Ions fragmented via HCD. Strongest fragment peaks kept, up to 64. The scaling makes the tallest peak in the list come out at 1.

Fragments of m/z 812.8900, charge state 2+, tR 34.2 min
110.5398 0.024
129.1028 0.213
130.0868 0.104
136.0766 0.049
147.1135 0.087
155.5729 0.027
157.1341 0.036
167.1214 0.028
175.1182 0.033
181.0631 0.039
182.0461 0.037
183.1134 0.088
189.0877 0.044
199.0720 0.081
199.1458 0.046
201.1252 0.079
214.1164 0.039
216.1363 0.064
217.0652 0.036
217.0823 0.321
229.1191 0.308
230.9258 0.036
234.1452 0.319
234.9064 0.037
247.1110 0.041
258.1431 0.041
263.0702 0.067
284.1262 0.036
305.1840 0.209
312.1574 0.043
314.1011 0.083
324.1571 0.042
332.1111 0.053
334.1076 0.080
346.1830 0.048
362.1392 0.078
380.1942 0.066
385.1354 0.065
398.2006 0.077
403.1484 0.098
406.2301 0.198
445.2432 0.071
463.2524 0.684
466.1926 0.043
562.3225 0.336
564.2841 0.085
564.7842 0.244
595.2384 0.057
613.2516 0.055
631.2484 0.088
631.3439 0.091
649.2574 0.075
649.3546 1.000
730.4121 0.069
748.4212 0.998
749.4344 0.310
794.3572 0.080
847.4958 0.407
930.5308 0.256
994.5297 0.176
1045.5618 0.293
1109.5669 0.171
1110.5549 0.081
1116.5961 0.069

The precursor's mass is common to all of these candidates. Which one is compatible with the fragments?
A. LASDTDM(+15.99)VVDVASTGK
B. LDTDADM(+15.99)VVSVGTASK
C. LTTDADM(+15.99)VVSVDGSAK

Which one? B, LDTDADM(+15.99)VVSVGTASK. Totals of matched b and y ions: 4 for A, 12 for B and 2 for C.

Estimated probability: 99%
Fragment assignments: 129.1028 y1-H2O; 130.0868 y1-NH3; 147.1135 y1; 189.0877 int. DT-CO; 199.0720 int. DT-H2O; 199.1458 int. VV; 201.1252 a2; 216.1363 y2-H2O; 217.0823 int. DT; 229.1191 b2; 234.1452 y2; 247.1110 int. M(+15.99)V; 263.0702 int. DM(+15.99); 305.1840 y3; 312.1574 b3-H2O; 314.1011 int. DTD-H2O; 332.1111 int. DTD; 334.1076 int. ADM(+15.99); 346.1830 int. M(+15.99)VV; 362.1392 int. DM(+15.99)V; 403.1484 int. DTDA; 406.2301 y4; 445.2432 y5-H2O; 463.2524 y5; 562.3225 y6; 613.2516 b6-H2O; 631.3439 y7-H2O; 649.3546 y7; 730.4121 y8-H2O; 748.4212 y8; 847.4958 y9; 930.5308 y10-CH4SO; 994.5297 y10; 1045.5618 y11-CH4SO; 1109.5669 y11; 1116.5961 y12-CH4SO